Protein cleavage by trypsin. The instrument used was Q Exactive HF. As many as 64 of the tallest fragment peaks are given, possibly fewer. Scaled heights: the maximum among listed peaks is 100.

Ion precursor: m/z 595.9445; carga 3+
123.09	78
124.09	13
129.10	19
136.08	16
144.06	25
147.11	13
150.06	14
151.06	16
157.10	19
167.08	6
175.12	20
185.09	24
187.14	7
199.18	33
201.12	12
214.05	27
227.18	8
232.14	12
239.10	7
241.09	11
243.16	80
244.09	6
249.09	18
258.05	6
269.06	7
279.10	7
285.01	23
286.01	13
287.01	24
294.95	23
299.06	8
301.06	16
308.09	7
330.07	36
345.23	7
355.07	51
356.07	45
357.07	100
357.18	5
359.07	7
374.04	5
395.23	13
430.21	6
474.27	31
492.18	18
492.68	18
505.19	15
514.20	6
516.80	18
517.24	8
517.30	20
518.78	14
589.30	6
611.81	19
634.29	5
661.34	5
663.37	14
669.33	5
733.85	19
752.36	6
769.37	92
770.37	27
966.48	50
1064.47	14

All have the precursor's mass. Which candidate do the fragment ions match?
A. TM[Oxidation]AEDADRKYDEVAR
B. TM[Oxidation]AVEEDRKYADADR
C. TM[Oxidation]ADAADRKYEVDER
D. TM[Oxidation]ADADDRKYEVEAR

Option A, TM[Oxidation]AEDADRKYDEVAR. A count of matched b and y ions gives 11 for A, 4 for B, 4 for C and 5 for D.

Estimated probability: 99%
What each peak is:
y1+: 175.12
y3+: 345.23
y4+: 474.27
y5+: 589.30
y6+: 752.36
y8++: 518.78
y10++: 611.81
y11++: 669.33
y12++: 733.85
y13++: 769.37
b2+: 249.09
b2-CH4SO+: 185.09
imm Y: 136.08